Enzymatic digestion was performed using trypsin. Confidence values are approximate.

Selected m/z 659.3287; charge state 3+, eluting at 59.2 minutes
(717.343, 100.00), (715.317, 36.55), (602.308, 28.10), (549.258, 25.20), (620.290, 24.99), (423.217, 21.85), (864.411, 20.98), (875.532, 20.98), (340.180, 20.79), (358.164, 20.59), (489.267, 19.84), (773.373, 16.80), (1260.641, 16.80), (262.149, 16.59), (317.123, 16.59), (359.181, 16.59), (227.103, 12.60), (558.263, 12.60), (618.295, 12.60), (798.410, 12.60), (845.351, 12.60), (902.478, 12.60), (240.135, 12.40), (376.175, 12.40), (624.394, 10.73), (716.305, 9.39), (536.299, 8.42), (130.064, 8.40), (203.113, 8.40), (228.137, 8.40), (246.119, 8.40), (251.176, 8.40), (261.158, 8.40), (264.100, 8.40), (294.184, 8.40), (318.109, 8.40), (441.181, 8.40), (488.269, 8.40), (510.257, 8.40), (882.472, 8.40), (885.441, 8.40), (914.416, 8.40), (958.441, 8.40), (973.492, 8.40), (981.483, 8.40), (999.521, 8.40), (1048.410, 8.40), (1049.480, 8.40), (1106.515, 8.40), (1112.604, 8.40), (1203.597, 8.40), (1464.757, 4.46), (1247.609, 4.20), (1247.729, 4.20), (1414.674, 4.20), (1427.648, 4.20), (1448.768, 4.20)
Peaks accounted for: y2 (262.15) | y5 (549.26) | y6 (620.29) | y7 (717.34) | y7²⁺ (359.18) | y8 (864.41) | y10 (1106.52) | y11 (1203.60) | y11²⁺ (602.31) | b3 (317.12) | b7 (773.37) | b9-H2O (981.48) | int LEP (340.18)
Peptide matches:
1. AMNLTLEPEIFPAATDSR [highly likely]
Modified residues: none
Bond coverage: 8 of 17
Order taken from the database: A1-N3, L4-E7, E9-I10, A14-D16, S17-R18